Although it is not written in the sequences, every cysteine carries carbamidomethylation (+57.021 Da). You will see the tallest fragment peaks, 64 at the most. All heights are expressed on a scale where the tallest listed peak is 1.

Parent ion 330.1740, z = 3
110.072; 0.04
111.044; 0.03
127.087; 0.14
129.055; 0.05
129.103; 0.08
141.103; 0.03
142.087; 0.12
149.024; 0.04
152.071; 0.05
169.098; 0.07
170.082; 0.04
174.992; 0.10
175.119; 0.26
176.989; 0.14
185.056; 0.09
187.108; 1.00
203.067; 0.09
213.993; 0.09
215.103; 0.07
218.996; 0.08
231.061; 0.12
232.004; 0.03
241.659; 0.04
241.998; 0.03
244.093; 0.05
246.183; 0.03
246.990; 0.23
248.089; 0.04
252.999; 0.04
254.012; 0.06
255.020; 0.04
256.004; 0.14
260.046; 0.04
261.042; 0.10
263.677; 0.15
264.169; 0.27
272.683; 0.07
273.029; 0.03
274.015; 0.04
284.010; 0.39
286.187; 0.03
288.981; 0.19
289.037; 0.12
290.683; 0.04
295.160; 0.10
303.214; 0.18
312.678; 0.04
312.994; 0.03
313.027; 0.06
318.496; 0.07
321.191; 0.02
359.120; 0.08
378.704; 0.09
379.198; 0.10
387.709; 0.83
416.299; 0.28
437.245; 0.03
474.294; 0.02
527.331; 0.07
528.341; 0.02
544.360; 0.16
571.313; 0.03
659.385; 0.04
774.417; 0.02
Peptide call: DVDDQLKR
Assignment confidence: 0.99
Chemical formula: C40H69N13O16
Monoisotopic mass: 987.4985 Da
Precursor mass error: +1.7 ppm
Bond coverage: 7 of 7
Taxon: Homo sapiens
Stretches of unproven order: none
Fragment annotation:
110.072; 0.04 = unknown
111.044; 0.03 = unknown
127.087; 0.14 = unknown
129.055; 0.05 = unknown
129.103; 0.08 = unknown
141.103; 0.03 = unknown
142.087; 0.12 = unknown
149.024; 0.04 = unknown
152.071; 0.05 = unknown
169.098; 0.07 = unknown
170.082; 0.04 = unknown
174.992; 0.10 = unknown
175.119; 0.26 = y(1)
176.989; 0.14 = unknown
185.056; 0.09 = unknown
187.108; 1.00 = a(2)
203.067; 0.09 = internal DD-CO
213.993; 0.09 = unknown
215.103; 0.07 = b(2)
218.996; 0.08 = unknown
231.061; 0.12 = internal DD
232.004; 0.03 = unknown
241.659; 0.04 = unknown
241.998; 0.03 = unknown
244.093; 0.05 = internal DQ
246.183; 0.03 = unknown
246.990; 0.23 = unknown
248.089; 0.04 = unknown
252.999; 0.04 = unknown
254.012; 0.06 = unknown
255.020; 0.04 = unknown
256.004; 0.14 = unknown
260.046; 0.04 = unknown
261.042; 0.10 = unknown
263.677; 0.15 = unknown
264.169; 0.27 = y(4)-NH3 2+
272.683; 0.07 = y(4) 2+
273.029; 0.03 = unknown
274.015; 0.04 = unknown
284.010; 0.39 = unknown
286.187; 0.03 = y(2)-NH3
288.981; 0.19 = unknown
289.037; 0.12 = unknown
290.683; 0.04 = unknown
295.160; 0.10 = unknown
303.214; 0.18 = y(2)
312.678; 0.04 = unknown
312.994; 0.03 = unknown
313.027; 0.06 = unknown
318.496; 0.07 = unknown
321.191; 0.02 = y(5)-H2O 2+
359.120; 0.08 = internal DDQ
378.704; 0.09 = y(6)-H2O 2+
379.198; 0.10 = y(6)-NH3 2+
387.709; 0.83 = y(6) 2+
416.299; 0.28 = y(3)
437.245; 0.03 = y(7) 2+
474.294; 0.02 = unknown
527.331; 0.07 = y(4)-NH3
528.341; 0.02 = unknown
544.360; 0.16 = y(4)
571.313; 0.03 = unknown
659.385; 0.04 = y(5)
774.417; 0.02 = y(6)

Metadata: Sample source (organism): Homo sapiens. Fragmentation: HCD.